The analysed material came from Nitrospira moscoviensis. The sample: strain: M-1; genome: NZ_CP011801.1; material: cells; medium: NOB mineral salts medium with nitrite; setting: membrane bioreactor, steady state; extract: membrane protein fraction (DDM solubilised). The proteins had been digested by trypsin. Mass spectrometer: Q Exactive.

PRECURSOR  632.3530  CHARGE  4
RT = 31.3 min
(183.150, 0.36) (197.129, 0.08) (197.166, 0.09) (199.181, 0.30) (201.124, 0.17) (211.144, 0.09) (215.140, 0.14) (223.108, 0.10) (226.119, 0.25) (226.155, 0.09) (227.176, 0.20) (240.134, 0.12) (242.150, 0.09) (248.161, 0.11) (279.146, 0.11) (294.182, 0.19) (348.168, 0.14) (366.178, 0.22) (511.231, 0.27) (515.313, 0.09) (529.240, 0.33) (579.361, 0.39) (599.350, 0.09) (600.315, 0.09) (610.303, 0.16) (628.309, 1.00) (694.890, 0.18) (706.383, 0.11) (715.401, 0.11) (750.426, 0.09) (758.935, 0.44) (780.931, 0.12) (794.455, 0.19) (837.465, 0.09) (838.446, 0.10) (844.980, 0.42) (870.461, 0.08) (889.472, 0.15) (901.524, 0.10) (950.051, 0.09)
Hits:
1. [Formyl]-IHSYVPITAPFDSRVIARNLTK - 40%
Neutral mass: 2525.383 Da
Annotated peaks:
y2	248.161
y10(2+)	579.361
y13(2+)	758.935
y14(2+)	794.455
y15(2+)	844.980
y16(2+)	901.524
y17(2+)	950.051
b2	279.146
b3	366.178
b4	529.240
b5	628.309
b7	838.446
y13-NH3(2+)	750.426
b3-H2O	348.168
b4-H2O	511.231
b5-H2O	610.303
a5	600.315
int PI-CO	183.150
int VP	197.129
int PI	211.144
int IT	215.140